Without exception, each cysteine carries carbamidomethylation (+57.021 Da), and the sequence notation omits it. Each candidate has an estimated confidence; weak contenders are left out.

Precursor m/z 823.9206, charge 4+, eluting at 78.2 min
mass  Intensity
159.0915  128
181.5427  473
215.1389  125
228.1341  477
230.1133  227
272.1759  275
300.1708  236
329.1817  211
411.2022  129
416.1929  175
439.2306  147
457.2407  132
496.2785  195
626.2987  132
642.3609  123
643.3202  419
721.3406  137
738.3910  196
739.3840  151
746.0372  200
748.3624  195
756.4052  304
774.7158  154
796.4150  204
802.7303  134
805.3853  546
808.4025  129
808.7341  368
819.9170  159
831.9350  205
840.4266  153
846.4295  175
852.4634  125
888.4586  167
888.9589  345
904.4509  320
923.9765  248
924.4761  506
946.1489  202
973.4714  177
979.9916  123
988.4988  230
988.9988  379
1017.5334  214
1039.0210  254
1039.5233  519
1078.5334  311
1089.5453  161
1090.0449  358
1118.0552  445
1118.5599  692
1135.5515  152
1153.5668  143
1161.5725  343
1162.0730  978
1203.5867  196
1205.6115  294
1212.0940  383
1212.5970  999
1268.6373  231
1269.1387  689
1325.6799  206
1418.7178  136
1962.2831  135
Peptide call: INTQWLLTSGTTEANAWK[Lactyl]STLVGHDTFTK
Chance of being right: 70%
Ions assigned: 159.0915: imm W, 215.1389: internal LT, 228.1341: b2, 230.1133: internal TQ, 272.1759: internal WL-CO, 300.1708: internal WL, 329.1817: b3, 416.1929: internal TQW, 439.2306: b4-H2O, 457.2407: b4, 496.2785: y4, 626.2987: b5-NH3, 643.3202: b5, 738.3910: b6-H2O, 739.3840: b6-NH3, 746.0372: y20³⁺, 748.3624: y6, 756.4052: b6, 796.4150: y13²⁺, 805.3853: y7, 808.7341: y22³⁺, 831.9350: y14²⁺, 846.4295: y23³⁺, 852.4634: b7-NH3, 888.9589: y15²⁺, 904.4509: y8, 924.4761: y16²⁺, 946.1489: y25³⁺, 979.9916: y17-H2O²⁺, 988.9988: y17²⁺, 1017.5334: y9, 1039.5233: y18²⁺, 1090.0449: y19²⁺, 1118.5599: y20²⁺, 1153.5668: y21-NH3²⁺, 1162.0730: y21²⁺, 1203.5867: y22-H2O²⁺, 1205.6115: y11, 1212.5970: y22²⁺, 1269.1387: y23²⁺, 1325.6799: y24²⁺, 1418.7178: y25²⁺

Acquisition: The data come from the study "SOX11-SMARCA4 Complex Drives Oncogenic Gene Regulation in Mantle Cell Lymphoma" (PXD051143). Species: Homo sapiens. Experimental condition: strain: JVM2; material: nuclear protein extract; genotype: BioID2-SOX11 fusion; treatment: doxycycline 0.1 ug/mL and biotin 50 uM; time: 24 h; extract: streptavidin pull-down of biotinylated proteins. Protease for the digest: trypsin. Note that the data were acquired on Orbitrap Fusion Lumos with HCD fragmentation.